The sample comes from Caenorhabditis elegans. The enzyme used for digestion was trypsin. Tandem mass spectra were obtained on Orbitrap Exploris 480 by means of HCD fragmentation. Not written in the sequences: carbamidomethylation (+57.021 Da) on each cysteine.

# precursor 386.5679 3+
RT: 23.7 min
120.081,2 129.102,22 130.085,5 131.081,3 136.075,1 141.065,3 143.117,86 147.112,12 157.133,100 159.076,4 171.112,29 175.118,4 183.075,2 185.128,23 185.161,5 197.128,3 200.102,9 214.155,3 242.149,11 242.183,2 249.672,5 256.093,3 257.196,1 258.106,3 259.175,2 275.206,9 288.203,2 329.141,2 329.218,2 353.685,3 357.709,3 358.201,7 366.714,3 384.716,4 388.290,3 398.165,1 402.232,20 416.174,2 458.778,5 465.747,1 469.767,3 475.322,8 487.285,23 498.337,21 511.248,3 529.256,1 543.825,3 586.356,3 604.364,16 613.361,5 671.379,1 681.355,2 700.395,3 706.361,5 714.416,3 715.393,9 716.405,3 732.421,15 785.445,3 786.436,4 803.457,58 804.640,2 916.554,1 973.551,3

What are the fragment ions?
147.112 -> y1 +K, 275.206 -> y2 +K, 388.290 -> y3 +L, 475.322 -> y4 +S, 604.364 -> y5 +E, 732.421 -> y6 +Q, 366.714 -> y6++, 803.457 -> y7 +A, 402.232 -> y7++, 458.778 -> y8++ +I, 487.285 -> y9++ +G, 543.825 -> y10++ +L, 185.128 -> b2 +AL, 242.149 -> b3 +G, 129.102 -> y1-H2O, 130.085 -> y1-NH3, 257.196 -> y2-H2O, 586.356 -> y5-H2O, 714.416 -> y6-H2O, 715.393 -> y6-NH3, 357.709 -> y6-H2O++, 358.201 -> y6-NH3++, 785.445 -> y7-H2O, 786.436 -> y7-NH3, 157.133 -> a2, 214.155 -> a3, 143.117 -> internal-LG-CO, 171.112 -> internal-LG, 200.102 -> internal-AQ, 242.183 -> internal-LK, 258.106 -> internal-QE, 329.141 -> internal-AQE, 329.218 -> internal-SLK, 416.174 -> internal-AQES

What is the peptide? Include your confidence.
1. ALGIAQESLKK [0.99]